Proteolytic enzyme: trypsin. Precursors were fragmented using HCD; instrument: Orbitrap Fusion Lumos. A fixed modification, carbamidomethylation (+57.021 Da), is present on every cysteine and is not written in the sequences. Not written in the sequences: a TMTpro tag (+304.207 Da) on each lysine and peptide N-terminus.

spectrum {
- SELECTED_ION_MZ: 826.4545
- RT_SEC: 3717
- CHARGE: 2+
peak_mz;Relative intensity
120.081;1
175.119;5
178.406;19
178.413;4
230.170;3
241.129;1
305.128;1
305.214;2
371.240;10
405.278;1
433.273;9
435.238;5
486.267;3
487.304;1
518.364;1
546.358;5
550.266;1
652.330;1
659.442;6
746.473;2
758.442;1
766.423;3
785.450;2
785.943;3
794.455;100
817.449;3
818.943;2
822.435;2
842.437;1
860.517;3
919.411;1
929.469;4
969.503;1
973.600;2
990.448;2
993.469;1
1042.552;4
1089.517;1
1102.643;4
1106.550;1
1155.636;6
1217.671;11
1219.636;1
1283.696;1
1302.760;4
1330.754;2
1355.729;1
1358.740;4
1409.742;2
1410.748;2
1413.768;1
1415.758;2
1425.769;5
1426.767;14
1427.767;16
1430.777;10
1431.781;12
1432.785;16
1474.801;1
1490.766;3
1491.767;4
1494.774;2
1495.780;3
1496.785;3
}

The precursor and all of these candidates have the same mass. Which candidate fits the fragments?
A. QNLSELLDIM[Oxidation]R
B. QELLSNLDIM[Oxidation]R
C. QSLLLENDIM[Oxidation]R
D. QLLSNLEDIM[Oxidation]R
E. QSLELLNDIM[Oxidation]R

The answer is QLLSNLEDIM[Oxidation]R, option D. Matched fragment ions of the b and y series: 8 for A, 8 for B, 9 for C, 15 for D and 8 for E.

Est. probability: 99%
Labelled peaks: 175.119 = y1 | 305.128 = y2-NH3 | 305.214 = whole tag | 371.240 = y3-CH4SO | 405.278 = a1 | 433.273 = b1 | 435.238 = y3 | 486.267 = y4-CH4SO | 518.364 = a2 | 546.358 = b2 | 550.266 = y4 | 659.442 = b3 | 746.473 = b4 | 794.455 = p-CH4SO++ | 817.449 = p-H2O++ | 842.437 = y7-CH4SO | 860.517 = b5 | 929.469 = y8-CH4SO | 973.600 = b6 | 993.469 = y8 | 1042.552 = y9-CH4SO | 1089.517 = y9-NH3 | 1102.643 = b7 | 1106.550 = y9 | 1155.636 = y10-CH4SO | 1217.671 = b8 | 1219.636 = y10 | 1302.760 = a9 | 1330.754 = b9